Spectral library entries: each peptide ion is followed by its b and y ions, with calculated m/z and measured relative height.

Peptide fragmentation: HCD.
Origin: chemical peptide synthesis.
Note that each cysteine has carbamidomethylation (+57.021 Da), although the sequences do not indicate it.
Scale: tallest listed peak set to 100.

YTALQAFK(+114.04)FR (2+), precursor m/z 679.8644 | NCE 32
175.119 9 y1+
265.118 16 b2+
322.187 12 y2+
336.155 18 b3+
449.239 5 b4+
455.748 3 y6++
512.290 3 y7++
547.809 2 y8++
564.325 18 y3+
577.298 2 b5+
648.335 2 b6+
711.394 44 y4+
782.431 93 y5+
910.489 100 y6+
1023.573 40 y7+
1037.542 2 b8+
1094.611 48 y8+
1195.658 9 y9+

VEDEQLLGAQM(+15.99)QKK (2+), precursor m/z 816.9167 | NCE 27
147.113 10 y1+
229.118 10 b2+
344.145 10 b3+
473.188 10 b4+
550.302 5 y4+
580.826 5 y10++
601.246 14 b5+
645.348 19 y11++
678.360 14 y5+
702.861 33 y12++
714.330 29 b6+
749.397 14 y6+
767.383 10 y13++
806.419 100 y7+
827.415 19 b7+
884.436 5 b8+
919.503 57 y8+
1032.587 33 y9+
1160.646 10 y10+

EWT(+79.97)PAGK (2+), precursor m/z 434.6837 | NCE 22
147.113 7 y1+
204.134 36 y2+
275.171 12 y3+
277.123 6 y5++
316.129 4 b2+
370.162 5 y6++
372.224 100 y4+
497.143 3 b3+
553.238 32 y5+
739.317 3 y6+

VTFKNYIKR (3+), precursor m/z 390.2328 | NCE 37
175.119 60 y1+
201.123 6 b2+
290.184 1 y4++
303.214 27 y2+
347.206 3 y5++
411.253 23 y6++
416.298 23 y3+
484.787 10 y7++
535.311 3 y8++
579.361 41 y4+
590.330 2 b5+
693.404 100 y5+
821.499 38 y6+
968.568 2 y7+

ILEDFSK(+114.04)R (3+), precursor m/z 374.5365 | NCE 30
175.119 39 y1+
227.175 25 b2+
252.648 2 y3++
326.182 8 y4++
356.218 3 b3+
383.696 2 y5++
417.257 24 y2+
471.245 5 b4+
504.289 78 y3+
504.759 1 y7++
651.357 66 y4+
766.384 100 y5+
895.427 43 y6+

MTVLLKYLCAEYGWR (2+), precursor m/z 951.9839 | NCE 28
175.119 9 y1+
233.095 9 b2+
332.164 42 b3+
361.198 2 y2+
445.248 52 b4+
558.332 21 b5+
581.283 16 y4+
673.322 20 y10++
686.427 7 b6+
710.326 6 y5+
729.864 15 y11++
781.363 14 y6+
786.406 16 y12++
835.940 11 y13++
849.490 22 b7+
886.464 5 y14++
941.393 43 y7+
962.574 13 b8+
1054.477 46 y8+
1122.605 2 b9+
1193.642 2 b10+
1217.541 100 y9+
1322.685 5 b11+
1345.636 62 y10+
1458.720 26 y11+
1485.748 1 b12+
1542.770 2 b13+
1571.804 6 y12+
1670.872 2 y13+
1728.849 1 b14+

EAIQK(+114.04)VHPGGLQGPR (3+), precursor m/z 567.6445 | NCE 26
201.087 23 b2+
314.171 5 b3+
329.193 2 y3+
391.219 51 y8++
392.222 1 b6++
442.230 2 b4+
457.252 6 y4+
459.749 19 y9++
460.751 3 b7++
509.283 26 y10++
627.357 3 y6+
630.352 85 y11++
684.379 9 y7+
686.870 5 b12++
694.381 100 y12++
750.923 61 y13++
781.432 48 y8+
783.436 2 b6+
786.442 5 y14++
918.490 6 y9+
920.495 5 b7+
1017.559 2 y10+

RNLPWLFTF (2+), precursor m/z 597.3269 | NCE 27
166.086 23 y1+
267.134 65 y2+
271.151 1 b2+
334.187 4 b5++
384.235 14 b3+
390.729 11 b6++
414.202 8 y3+
464.264 9 b7++
481.288 2 b4+
514.787 18 b8++
527.286 1 y4+
667.367 36 b5+
780.452 100 b6+
810.419 4 y6+
927.520 82 b7+
1028.568 16 b8+

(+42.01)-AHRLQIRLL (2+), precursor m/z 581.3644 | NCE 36
132.102 7 y1+
245.186 15 y2+
251.114 36 b2+
324.682 27 b5++
381.224 13 b6++
401.287 19 y3+
407.215 23 b3+
456.311 10 y7++
459.275 100 b7++
514.371 16 y4+
515.817 15 b8++
520.299 12 b4+
642.430 33 y5+
648.358 29 b5+
755.514 70 y6+
761.442 16 b6+
911.615 3 y7+

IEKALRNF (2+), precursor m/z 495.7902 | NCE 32
166.086 53 y1+
243.134 27 b2+
280.129 19 y2+
374.727 33 y6++
439.248 14 y7++
549.314 28 y4+
620.352 67 y5+
748.446 100 y6+
877.489 33 y7+

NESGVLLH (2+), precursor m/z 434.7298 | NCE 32
156.077 100 y1+
244.093 19 b2+
269.161 36 y2+
331.125 2 b3+
382.245 27 y3+
481.313 3 y4+
538.335 15 y5+
625.367 18 y6+
754.409 3 y7+